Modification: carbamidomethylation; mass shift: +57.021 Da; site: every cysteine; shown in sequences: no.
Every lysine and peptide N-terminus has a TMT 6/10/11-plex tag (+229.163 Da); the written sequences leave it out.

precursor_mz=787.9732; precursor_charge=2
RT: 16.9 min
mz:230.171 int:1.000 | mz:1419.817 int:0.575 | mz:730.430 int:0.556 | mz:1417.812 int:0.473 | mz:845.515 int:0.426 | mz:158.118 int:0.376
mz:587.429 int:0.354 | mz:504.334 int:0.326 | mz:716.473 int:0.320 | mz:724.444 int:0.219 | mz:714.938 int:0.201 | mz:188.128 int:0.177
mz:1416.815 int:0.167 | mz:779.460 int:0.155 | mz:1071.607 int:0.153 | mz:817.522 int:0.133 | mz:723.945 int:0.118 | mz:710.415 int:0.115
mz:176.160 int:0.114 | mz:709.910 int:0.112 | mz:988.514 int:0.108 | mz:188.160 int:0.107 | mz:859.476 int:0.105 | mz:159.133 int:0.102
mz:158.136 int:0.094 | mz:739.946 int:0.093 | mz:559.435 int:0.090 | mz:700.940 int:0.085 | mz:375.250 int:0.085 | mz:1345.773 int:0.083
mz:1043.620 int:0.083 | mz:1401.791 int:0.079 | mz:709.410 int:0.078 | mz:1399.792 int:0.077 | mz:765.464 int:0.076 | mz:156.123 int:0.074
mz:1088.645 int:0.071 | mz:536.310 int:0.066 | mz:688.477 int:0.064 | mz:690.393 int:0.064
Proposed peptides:
1) KEEPEKQ (confidence 95%)
Chemical formula: C61[13C]12H122N13[15N]3O21
Mass error: +2.2 ppm
Source protein: Iron-sulfur cluster assembly enzyme ISCU (Iscu, Q9D7P6)
Residues: 162-168
Protein's organism: Mus musculus
Precursor neutral mass: 1573.932 Da
Order taken from the database: P4-E5
Interpreted peaks: intact tag (230.171), y2 (504.334), b5^2 (536.310), a1 (559.435), b1 (587.429), a2 (688.477), b6^2 (714.938), b2 (716.473), y4 (730.430), precursor-17^2 (779.460), a3 (817.522), b3 (845.515), y5 (859.476), y6 (988.514), a5 (1043.620), b5 (1071.607)

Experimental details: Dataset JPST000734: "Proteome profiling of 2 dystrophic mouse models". organism=Mus musculus. Conditions of this sample: strain: C57BL/6 background; material: tibialis anterior muscle; health: mixed: healthy and Duchenne muscular dystrophy models; time: 16 weeks of age; multiplexed genotypes: wild type, mdx, mdx52 (3 mice each); fraction: IEF fraction 70. The proteins were cleaved with trypsin. The peptide ions were fragmented by HCD; the mass spectrometer was Q Exactive.